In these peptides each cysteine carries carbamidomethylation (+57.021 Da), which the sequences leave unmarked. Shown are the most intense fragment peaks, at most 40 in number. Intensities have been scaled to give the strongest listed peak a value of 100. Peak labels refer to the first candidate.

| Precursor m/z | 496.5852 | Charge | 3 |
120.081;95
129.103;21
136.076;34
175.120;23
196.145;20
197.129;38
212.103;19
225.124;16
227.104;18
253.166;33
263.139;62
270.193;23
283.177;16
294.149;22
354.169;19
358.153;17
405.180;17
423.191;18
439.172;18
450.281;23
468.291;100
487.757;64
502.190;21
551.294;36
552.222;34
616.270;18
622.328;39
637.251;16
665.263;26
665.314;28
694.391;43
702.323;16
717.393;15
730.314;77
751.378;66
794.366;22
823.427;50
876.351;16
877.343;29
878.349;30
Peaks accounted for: y_1-H2O 129.103, b_3-H2O(2+) 175.120, y_3(2+) 212.103, b_2-NH3 253.166, b_2 270.193, b_5(2+) 283.177, y_2 294.149, y_3-H2O 405.180, y_3 423.191, b_4-H2O 450.281, b_4 468.291, y_5 665.314, b_6 694.391, y_6 794.366, b_7 823.427
ID: IRPTPEELEEM[Oxidation]K (near certain)
PTMs: oxidation on M11; Chemical formula: C63H106N16O23S; Error: +0.0 ppm; Bonds covered: 7 of 11; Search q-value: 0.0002; Organism: Aspergillus oryzae; Order not shown by the fragments: I1-R2, P3-T4, L8-E9, M11-K12

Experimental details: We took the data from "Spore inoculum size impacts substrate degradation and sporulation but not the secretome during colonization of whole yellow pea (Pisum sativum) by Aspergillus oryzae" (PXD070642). Species listed for the study: Lathyrus oleraceus and Aspergillus oryzae RIB40. Sample conditions: material: aqueous extract of colonized pea; time: 7 days; medium: whole yellow pea (solid-state fermentation). Digested with trypsin. The mass spectrometer used for acquisition was Orbitrap Exploris 480.